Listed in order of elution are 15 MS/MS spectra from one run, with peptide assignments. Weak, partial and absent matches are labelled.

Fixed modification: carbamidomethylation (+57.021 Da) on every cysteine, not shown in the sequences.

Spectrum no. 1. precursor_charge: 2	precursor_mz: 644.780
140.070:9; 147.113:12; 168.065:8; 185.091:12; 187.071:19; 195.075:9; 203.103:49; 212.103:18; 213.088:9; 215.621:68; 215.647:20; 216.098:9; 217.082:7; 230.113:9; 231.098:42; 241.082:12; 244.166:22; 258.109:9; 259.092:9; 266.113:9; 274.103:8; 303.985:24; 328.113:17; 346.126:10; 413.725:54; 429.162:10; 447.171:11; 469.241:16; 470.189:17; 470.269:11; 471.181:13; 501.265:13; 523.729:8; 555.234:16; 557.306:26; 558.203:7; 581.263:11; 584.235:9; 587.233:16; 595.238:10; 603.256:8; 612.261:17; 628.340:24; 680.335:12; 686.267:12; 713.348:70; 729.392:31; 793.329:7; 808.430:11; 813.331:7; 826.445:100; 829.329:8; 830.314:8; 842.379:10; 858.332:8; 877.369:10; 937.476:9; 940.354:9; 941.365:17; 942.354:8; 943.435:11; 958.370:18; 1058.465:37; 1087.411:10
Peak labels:
147.113 → y1
203.103 → a2
213.088 → b2-H2O
231.098 → b2
244.166 → y2
258.109 → internal AGE
328.113 → b3-H2O
346.126 → b3
429.162 → b4-H2O
447.171 → b4
470.189 → internal PDAGE
501.265 → y5
558.203 → b5-H2O
713.348 → y7
943.435 → y9
1058.465 → y10
Proposed sequence: TEDTEPDAGEPK (confidence 99%)
PTMs: none | Monoisotopic mass: 1287.5467 Da | Intensity explained: 31%

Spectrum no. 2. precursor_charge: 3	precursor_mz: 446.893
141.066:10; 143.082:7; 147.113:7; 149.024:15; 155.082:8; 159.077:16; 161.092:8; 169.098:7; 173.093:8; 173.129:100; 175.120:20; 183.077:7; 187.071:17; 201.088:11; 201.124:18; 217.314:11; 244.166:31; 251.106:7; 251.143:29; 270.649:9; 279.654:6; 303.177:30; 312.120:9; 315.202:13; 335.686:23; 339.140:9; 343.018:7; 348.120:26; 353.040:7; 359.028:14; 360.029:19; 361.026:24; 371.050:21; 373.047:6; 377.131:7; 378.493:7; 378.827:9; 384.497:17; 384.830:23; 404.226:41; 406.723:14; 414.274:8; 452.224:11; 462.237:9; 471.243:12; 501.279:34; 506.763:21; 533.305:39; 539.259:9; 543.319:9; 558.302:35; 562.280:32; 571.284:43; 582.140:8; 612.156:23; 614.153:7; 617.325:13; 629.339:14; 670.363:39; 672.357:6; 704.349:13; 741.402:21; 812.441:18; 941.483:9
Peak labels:
147.113 → y1
244.166 → y2
315.202 → y3
339.140 → b3
414.274 → y4
452.224 → b4
539.259 → b5
543.319 → y5
617.325 → y11-H2O^2+
672.357 → y6
Proposed sequence: SNHISQEEVAPK (confidence 90%)
PTMs: none | Monoisotopic mass: 1337.6575 Da | Intensity explained: 10%

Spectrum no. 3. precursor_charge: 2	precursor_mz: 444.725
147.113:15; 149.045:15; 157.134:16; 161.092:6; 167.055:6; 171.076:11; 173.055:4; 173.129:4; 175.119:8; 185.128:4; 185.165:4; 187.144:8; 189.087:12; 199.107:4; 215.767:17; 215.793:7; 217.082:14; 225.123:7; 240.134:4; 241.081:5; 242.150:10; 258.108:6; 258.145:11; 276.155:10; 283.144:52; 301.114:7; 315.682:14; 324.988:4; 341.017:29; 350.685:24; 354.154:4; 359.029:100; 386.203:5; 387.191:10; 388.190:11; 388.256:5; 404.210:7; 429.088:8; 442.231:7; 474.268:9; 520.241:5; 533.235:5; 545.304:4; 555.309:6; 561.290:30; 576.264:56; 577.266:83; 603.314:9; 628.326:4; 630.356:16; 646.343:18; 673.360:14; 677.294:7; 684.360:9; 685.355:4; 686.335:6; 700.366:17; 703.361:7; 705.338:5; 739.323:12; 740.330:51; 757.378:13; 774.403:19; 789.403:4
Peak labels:
161.092 → a2
171.076 → b2-H2O
175.119 → y1
189.087 → b2
258.145 → a3
350.685 → y6^2+
474.268 → y4
603.314 → y5
700.366 → y6
Proposed sequence: TSPEGLER (confidence 90%)
PTMs: none | Monoisotopic mass: 887.4349 Da | Intensity explained: 12%

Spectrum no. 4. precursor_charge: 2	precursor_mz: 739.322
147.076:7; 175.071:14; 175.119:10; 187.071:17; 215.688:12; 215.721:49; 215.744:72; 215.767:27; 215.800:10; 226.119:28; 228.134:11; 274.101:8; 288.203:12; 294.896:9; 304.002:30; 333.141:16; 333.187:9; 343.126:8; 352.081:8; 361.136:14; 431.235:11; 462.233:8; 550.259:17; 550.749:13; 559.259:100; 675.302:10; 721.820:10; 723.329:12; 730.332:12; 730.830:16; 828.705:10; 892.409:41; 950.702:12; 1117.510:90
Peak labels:
147.076 → a2
175.071 → b2
175.119 → y1
187.071 → internal GE
226.119 → internal PQ
274.101 → internal SGE
333.141 → a4
333.187 → y3
343.126 → b4-H2O
361.136 → b4
462.233 → y4
550.259 → y10-H2O^2+
550.749 → y10-NH3^2+
559.259 → y10^2+
892.409 → y8
1117.510 → y10
Proposed sequence: SSGEPQSDDIEASR (confidence 90%)
PTMs: none | Monoisotopic mass: 1476.6328 Da | Intensity explained: 55%

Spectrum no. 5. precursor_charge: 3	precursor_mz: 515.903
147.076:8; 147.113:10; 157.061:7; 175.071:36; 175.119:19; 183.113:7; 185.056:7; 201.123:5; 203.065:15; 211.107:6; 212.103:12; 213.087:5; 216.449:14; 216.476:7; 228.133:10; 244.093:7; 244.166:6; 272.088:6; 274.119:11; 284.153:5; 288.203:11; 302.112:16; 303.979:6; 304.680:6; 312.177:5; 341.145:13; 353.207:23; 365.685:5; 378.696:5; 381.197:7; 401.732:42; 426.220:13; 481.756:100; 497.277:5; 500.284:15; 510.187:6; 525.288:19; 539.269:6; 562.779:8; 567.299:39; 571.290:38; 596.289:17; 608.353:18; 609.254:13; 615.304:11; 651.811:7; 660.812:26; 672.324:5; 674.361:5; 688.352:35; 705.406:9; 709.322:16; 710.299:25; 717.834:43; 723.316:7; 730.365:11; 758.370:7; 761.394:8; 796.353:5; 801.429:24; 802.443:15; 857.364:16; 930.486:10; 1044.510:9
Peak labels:
175.071 → a2
175.119 → y1
185.056 → b2-H2O
203.065 → b2
272.088 → b3-H2O
312.177 → y2
341.145 → internal PNE
426.220 → y3
525.288 → y4
562.779 → y9-NH3^2+
571.290 → y9^2+
672.324 → y11^2+
688.352 → y5
801.429 → y6
930.486 → y7
Proposed sequence: DSSDPNELYVNHR (confidence 99%)
PTMs: none | Monoisotopic mass: 1544.6855 Da | Intensity explained: 27%

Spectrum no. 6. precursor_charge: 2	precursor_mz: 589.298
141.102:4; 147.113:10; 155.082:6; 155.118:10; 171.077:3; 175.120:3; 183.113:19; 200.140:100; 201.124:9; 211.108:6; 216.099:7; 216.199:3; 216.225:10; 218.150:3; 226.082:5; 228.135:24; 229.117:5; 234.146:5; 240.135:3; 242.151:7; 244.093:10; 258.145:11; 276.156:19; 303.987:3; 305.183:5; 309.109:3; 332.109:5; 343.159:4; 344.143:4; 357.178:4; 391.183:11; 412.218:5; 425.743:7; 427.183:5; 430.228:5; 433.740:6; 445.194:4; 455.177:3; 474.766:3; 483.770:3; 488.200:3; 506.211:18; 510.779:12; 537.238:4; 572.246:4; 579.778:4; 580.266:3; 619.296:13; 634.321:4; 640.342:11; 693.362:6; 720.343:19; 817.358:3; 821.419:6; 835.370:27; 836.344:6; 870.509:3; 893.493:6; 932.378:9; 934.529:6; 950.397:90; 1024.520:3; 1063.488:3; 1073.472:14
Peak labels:
147.113 → y1
216.099 → a2
226.082 → b2-H2O
234.146 → y2
244.093 → b2
305.183 → y3
357.178 → b3
693.362 → y6
821.419 → y7
870.509 → y8-CH4SO
Proposed sequence: NELQM[Oxidation]QLASK (confidence 90%)
PTMs: oxidation on M5 | Monoisotopic mass: 1176.5809 Da | Intensity explained: 9%
Apparently also in the isolation window: NLDDTIDDEK (2+, m/z 589.26): b2 228.135, y2 276.156, b3 343.159, y3 391.183, y4 506.211, y5 619.296, y6 720.343, y7 835.370, y8 950.397, y9 1063.488

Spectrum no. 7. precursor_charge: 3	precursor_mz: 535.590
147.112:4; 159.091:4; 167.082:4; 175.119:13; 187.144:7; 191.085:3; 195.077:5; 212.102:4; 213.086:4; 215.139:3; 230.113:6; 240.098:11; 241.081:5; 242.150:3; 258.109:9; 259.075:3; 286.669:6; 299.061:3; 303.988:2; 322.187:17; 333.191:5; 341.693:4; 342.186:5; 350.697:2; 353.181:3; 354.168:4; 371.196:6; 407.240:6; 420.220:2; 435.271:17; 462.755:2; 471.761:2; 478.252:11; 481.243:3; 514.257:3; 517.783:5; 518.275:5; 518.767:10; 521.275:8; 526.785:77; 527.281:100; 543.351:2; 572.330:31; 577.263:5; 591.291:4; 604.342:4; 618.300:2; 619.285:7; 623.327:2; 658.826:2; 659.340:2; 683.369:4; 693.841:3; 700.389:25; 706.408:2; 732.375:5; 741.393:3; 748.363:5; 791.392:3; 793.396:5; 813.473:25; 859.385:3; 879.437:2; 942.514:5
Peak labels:
175.119 → y1
191.085 → a2
333.191 → y3
420.220 → y4
514.257 → parent-CH4SO^3+
604.342 → y6
693.841 → y13^2+
741.393 → y7
Proposed sequence: M[Oxidation]AASNMELHALSTGR (confidence 70%); or MAASNM[Oxidation]ELHALSTGR (confidence 20%)

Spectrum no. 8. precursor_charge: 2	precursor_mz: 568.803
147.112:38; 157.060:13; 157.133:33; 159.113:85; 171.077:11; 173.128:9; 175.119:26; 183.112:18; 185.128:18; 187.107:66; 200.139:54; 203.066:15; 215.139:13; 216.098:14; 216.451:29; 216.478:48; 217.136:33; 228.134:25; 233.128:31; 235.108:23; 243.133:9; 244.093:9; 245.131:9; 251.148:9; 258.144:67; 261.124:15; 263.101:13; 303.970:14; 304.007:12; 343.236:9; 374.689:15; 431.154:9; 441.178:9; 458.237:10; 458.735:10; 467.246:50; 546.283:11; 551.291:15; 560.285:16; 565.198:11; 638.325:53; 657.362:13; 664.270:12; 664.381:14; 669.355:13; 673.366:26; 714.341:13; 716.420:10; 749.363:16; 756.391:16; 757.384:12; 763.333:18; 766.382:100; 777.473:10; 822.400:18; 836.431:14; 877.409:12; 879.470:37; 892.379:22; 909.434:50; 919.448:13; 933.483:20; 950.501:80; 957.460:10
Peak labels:
157.133 → internal AI-CO
159.113 → a2
175.119 → y1
185.128 → internal AI
187.107 → b2
216.098 → internal QS
258.144 → b3
374.689 → y6-H2O^2+
467.246 → y8-NH3^2+
551.291 → y4
560.285 → parent-NH3^2+
638.325 → y5
749.363 → y6-NH3
766.382 → y6
879.470 → y7
933.483 → y8-NH3
950.501 → y8
Proposed sequence: SVAIQSQFTR (confidence 90%)
PTMs: none | Monoisotopic mass: 1135.5986 Da | Intensity explained: 47%

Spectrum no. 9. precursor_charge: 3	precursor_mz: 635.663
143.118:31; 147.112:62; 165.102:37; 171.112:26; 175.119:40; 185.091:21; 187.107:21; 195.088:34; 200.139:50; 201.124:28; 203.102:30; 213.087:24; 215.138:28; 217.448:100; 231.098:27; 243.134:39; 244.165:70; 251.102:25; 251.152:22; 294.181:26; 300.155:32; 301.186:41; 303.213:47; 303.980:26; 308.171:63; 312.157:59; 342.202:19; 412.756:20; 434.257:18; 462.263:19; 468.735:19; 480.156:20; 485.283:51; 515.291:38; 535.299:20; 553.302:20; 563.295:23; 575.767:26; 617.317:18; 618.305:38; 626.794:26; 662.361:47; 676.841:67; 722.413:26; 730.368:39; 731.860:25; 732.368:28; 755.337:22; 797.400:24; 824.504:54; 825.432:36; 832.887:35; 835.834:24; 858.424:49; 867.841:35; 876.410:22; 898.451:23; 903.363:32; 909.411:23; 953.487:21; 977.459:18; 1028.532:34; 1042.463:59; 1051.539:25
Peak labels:
175.119 → y1
185.091 → a2
213.087 → b2
303.213 → y2
312.157 → b3
412.756 → y7^2+
515.291 → y4
553.302 → b5
676.841 → y13^2+
731.860 → y14-H2O^2+
732.368 → y14-NH3^2+
797.400 → y15^2+
824.504 → y7
Proposed sequence: DPVLQPDGDGSPVLPDKR (confidence 90%)
PTMs: none | Monoisotopic mass: 1903.9640 Da | Intensity explained: 22%
Apparently also in the isolation window: FQSSHHPSDM[Oxidation]TSLDQYVERMK (4+, m/z 635.54): y1 147.112, y3 434.257, y4 563.295, y5 662.361, y6 825.432, y7 953.487

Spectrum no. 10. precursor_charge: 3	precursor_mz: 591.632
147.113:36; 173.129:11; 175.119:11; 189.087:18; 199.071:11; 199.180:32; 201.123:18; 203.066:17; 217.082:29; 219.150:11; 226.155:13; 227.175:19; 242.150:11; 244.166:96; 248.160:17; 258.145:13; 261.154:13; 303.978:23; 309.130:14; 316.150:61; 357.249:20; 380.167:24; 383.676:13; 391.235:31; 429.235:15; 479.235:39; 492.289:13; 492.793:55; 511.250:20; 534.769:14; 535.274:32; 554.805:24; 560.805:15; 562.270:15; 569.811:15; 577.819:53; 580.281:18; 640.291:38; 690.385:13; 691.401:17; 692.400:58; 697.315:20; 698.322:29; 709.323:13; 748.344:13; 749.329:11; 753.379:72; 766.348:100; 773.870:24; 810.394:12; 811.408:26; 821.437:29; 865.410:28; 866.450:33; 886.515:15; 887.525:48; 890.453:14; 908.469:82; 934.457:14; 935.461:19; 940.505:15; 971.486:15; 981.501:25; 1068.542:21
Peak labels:
147.113 → y1
226.155 → y2-H2O
244.166 → y2
309.130 → b3
357.249 → y3
380.167 → b4
383.676 → b8^2+
479.235 → b5
562.270 → b6-H2O
580.281 → b6
692.400 → y6
709.323 → b7
748.344 → b8-H2O
749.329 → b8-NH3
766.348 → b8
821.437 → y7
865.410 → b9
890.453 → y8-H2O
908.469 → y8
Proposed sequence: NGHAVTEGVSETSFLPK (confidence 99%)
PTMs: none | Monoisotopic mass: 1771.8741 Da | Intensity explained: 37%
Apparently also in the isolation window: SDLLLESYNK (2+, m/z 591.31): b2 203.066, y2 261.154, b3 316.150, b4 429.235, y4 511.250, y5 640.291, y6 753.379

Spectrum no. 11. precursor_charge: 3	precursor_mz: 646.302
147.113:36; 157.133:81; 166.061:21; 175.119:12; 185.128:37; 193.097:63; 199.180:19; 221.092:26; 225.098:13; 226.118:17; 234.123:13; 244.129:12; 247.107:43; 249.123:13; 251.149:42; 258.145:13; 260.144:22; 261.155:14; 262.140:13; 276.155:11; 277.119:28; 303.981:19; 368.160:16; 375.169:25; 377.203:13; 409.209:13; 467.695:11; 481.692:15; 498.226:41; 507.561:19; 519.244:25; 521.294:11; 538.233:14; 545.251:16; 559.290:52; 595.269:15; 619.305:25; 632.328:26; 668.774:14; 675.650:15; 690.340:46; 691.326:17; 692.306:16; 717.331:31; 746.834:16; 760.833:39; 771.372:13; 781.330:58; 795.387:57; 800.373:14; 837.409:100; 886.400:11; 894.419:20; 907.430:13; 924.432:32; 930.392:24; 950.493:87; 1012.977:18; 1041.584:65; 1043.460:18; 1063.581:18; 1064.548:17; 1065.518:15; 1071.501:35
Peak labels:
175.119 → y1
595.269 → y4
717.331 → y6-CH4SO
781.330 → y6
894.419 → y7
930.392 → b9
Proposed sequence: NPGYPQSEGLLGECM[Oxidation]IR (confidence 90%)
PTMs: oxidation on M15 | Monoisotopic mass: 1935.8819 Da | Intensity explained: 9%
Apparently also in the isolation window: AIMKDPDDHTVCHLLFANQTEK (4+, m/z 646.56): y1 147.113, b2 185.128, y2 276.155, y3 377.203, b5 559.290, y5 619.305, y6 690.340, b7 771.372, y7 837.409, b8 886.400, y8 950.493, y9 1063.581

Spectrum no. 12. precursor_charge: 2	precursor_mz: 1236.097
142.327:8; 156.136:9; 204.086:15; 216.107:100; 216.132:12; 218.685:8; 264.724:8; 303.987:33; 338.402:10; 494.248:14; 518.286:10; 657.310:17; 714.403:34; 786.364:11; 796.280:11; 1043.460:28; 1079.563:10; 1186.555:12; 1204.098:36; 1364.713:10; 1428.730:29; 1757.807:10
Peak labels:
494.248 → b4
518.286 → y4
657.310 → b5
714.403 → y6
786.364 → b6
1043.460 → b8
1186.555 → y19^2+
1204.098 → parent-CH4SO^2+
1428.730 → y12
1757.807 → b14
Proposed sequence: VWAHYEEQPVEELM[Oxidation]PVLEEK (confidence 90%)
PTMs: oxidation on M14 | Monoisotopic mass: 2470.1726 Da | Intensity explained: 46%

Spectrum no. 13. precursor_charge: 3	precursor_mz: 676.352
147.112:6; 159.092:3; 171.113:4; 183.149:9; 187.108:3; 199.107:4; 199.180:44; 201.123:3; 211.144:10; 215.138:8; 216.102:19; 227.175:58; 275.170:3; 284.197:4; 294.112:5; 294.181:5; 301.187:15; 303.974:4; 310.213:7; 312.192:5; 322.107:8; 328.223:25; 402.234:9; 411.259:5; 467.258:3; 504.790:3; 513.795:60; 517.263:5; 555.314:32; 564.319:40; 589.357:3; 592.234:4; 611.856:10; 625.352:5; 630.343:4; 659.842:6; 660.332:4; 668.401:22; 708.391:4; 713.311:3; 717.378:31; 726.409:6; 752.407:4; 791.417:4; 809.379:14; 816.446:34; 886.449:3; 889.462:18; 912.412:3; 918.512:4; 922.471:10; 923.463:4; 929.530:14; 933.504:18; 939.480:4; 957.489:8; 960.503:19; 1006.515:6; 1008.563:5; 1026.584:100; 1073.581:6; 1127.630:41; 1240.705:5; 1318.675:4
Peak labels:
147.112 → y1
275.170 → y2
660.332 → b7-H2O
791.417 → b8
809.379 → y8
922.471 → y9
1006.515 → b10
Proposed sequence: ALGHPAMLSQVLGGSFADQK (confidence 90%)
PTMs: none | Monoisotopic mass: 2026.0306 Da | Intensity explained: 6%

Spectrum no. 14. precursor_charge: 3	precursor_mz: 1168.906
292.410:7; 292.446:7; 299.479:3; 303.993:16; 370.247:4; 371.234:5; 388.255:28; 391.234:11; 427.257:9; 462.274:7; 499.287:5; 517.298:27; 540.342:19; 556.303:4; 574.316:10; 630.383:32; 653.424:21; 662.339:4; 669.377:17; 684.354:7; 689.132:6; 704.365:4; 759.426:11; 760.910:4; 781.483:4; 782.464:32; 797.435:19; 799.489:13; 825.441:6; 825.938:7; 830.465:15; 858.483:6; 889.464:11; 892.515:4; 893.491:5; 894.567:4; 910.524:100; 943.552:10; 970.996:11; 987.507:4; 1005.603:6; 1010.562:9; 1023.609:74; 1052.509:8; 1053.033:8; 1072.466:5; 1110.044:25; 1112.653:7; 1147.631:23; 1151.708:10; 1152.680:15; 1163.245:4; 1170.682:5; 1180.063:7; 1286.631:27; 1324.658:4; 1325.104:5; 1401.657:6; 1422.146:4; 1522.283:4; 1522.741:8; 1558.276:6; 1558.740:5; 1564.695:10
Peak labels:
371.234 → a3
391.234 → y3
462.274 → y4
574.316 → b10^2+
662.339 → y6
704.365 → b12^2+
760.910 → b13^2+
825.441 → b14^2+
825.938 → b14^2+ 13C
858.483 → y8
889.464 → b15^2+
970.996 → b16^2+
987.507 → y9
1010.562 → b9
1052.509 → b17^2+
1110.044 → b18^2+
1147.631 → b10
1163.245 → parent-NH3^3+
1286.631 → y12
1401.657 → y13
1564.695 → y14
Proposed sequence: RIEVEQALAHPYLEQYYDPSDEPVAEAPFK (confidence 90%)
PTMs: none | Monoisotopic mass: 3503.6885 Da | Intensity explained: 25%

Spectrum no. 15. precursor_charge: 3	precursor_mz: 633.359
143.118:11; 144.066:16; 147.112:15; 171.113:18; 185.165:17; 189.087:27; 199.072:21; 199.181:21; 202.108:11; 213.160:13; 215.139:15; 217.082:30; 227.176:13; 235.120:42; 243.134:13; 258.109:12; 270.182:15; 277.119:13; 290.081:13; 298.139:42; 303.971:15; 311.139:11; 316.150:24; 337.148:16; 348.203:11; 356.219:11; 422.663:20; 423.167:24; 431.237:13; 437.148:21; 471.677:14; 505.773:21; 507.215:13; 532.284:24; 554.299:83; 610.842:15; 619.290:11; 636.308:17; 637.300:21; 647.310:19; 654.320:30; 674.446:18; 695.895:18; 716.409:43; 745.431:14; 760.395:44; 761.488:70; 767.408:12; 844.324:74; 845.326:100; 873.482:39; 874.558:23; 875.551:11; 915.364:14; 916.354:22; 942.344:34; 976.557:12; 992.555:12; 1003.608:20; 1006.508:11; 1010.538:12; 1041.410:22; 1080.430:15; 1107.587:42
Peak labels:
147.112 → y1
337.148 → b3-NH3
636.308 → b6-H2O
637.300 → b6-NH3
654.320 → b6
674.446 → y6
761.488 → y7
767.408 → b7
874.558 → y8
1003.608 → y9
1006.508 → b9-H2O
Proposed sequence: QPQVNSLQEISSTLLIK (confidence 90%)
PTMs: none | Monoisotopic mass: 1897.0520 Da | Intensity explained: 17%

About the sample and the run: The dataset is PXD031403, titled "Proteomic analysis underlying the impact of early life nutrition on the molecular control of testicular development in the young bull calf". Sample organism: Bos taurus. Holstein bull calves were fed a high or moderate plane of nutrition for the first 12 weeks of life. Testes parenchyma proteomes were compared to see how early life nutrition affects testicular development. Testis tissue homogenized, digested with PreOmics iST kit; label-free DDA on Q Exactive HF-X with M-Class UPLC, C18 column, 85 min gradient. Experimental condition: material: testes parenchyma. Protease used: trypsin. The data were collected using HCD fragmentation.